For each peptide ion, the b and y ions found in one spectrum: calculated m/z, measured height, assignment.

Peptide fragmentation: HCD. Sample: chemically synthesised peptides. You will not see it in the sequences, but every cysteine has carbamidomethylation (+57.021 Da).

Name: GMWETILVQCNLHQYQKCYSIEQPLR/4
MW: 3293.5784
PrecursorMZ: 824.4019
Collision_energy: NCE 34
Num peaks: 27
175.119 500 y1
189.069 195 b2
288.203 127 y2
375.149 288 b3
385.256 641 y3
504.191 284 b4
513.314 697 y4
642.357 776 y5
746.358 239 y17+++
755.441 408 y6
789.044 318 y18+++
822.067 460 y19+++
842.473 999 y7
856.925 278 y13++
859.762 572 y20+++
897.456 238 y21+++
925.454 562 y14++
1005.536 681 y8
1039.018 377 y16++
1119.033 526 y17++
1165.567 837 y9
1183.062 659 y18++
1232.597 673 y19++
1289.139 307 y20++
1293.662 270 y10
1421.721 167 y11
1584.784 166 y12

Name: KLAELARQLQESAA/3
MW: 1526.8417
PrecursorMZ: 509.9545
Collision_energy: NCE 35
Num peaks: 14
161.092 761 y2
242.186 273 b2
248.124 97 y3
313.223 125 b3
391.748 66 b7++
442.266 194 b4
455.777 538 b8++
512.319 999 b9++
555.350 186 b5
576.348 933 b10++
640.870 731 b11++
684.386 350 b12++
719.904 96 b13++
1023.631 176 b9

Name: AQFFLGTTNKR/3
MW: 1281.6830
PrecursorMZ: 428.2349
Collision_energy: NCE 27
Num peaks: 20
175.119 82 y1
200.103 564 b2
209.132 4 y3++
259.656 24 y4++
303.214 28 y2
310.180 42 y5++
338.690 275 y6++
347.171 45 b3
395.233 590 y7++
417.257 30 y3
468.767 529 y8++
494.240 10 b4
518.305 146 y4
542.301 999 y9++
606.330 52 y10++
607.324 8 b5
619.352 135 y5
676.374 912 y6
789.458 613 y7
936.526 66 y8

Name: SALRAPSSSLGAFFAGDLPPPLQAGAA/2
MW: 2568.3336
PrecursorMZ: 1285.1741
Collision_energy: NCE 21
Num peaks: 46
289.151 3 y4
417.209 45 y5
428.262 32 b4
499.299 59 b5
530.293 2 y6
596.352 2 b6
627.346 24 y7
683.383 13 b7
724.399 133 y8
770.416 16 b8
821.452 999 y9
857.448 14 b9
874.952 3 b18++
923.478 10 b19++
934.536 64 y10
970.532 42 b10
972.005 13 b20++
1020.531 4 b21++
1027.553 13 b11
1049.563 7 y11
1077.073 12 b22++
1098.590 39 b12
1106.584 40 y12
1141.102 71 b23++
1149.598 6 y24++
1176.621 84 b24++
1177.621 130 y13
1205.132 29 b25++
1206.140 42 y25++
1240.650 83 b26++
1241.658 127 y26++
1245.659 38 b13
1324.690 24 y14
1392.727 24 b14
1463.764 29 b15
1471.758 12 y15
1520.786 5 b16
1542.795 3 y16
1599.817 9 y17
1635.812 32 b17
1712.901 3 y18
1748.897 198 b18
1799.933 2 y19
1845.949 18 b19
1886.965 1 y20
1943.002 2 b20

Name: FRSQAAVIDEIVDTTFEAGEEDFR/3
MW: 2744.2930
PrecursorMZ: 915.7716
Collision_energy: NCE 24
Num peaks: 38
175.119 94 y1
322.187 266 y2
380.709 33 b7++
437.214 130 y3
494.764 55 b9++
519.267 30 b4
550.238 38 y9++
559.285 348 b10++
566.257 173 y4
590.305 44 b5
615.828 310 b11++
661.342 122 b6
665.362 119 b12++
695.299 127 y5
722.875 138 b13++
752.321 999 y6
760.410 302 b7
773.399 159 b14++
823.358 683 y7
823.923 65 b15++
873.494 214 b8
897.457 64 b16++
952.401 668 y8
961.978 75 b17++
988.521 142 b9
997.497 76 b18++
1090.529 25 b20++
1099.469 704 y9
1117.564 389 b10
1200.517 287 y10
1230.648 292 b11
1301.564 184 y11
1329.716 143 b12
1416.591 345 y12
1444.743 99 b13
1515.660 177 y13
1545.791 36 b14
1628.744 26 y14

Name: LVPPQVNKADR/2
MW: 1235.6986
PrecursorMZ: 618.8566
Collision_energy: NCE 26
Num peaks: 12
175.119 17 y1
213.160 19 b2
310.213 2 b3
415.728 6 y7++
464.254 34 y8++
512.780 999 y9++
562.315 9 y10++
603.321 2 y5
702.389 3 y6
830.448 5 y7
927.501 23 y8
1024.553 55 y9

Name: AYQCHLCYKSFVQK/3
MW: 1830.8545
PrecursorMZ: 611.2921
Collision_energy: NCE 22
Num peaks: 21
147.113 123 y1
235.108 226 b2
275.171 38 y2
363.166 89 b3
368.721 38 y6++
374.240 23 y3
450.253 45 y7++
523.197 32 b4
530.268 95 y8++
586.810 102 y9++
608.340 103 y5
612.768 39 b9++
655.340 178 y10++
660.256 49 b5
735.355 613 y11++
773.340 32 b6
779.352 76 b12++
799.384 999 y12++
843.382 146 b13++
880.916 136 y13++
1096.434 67 b8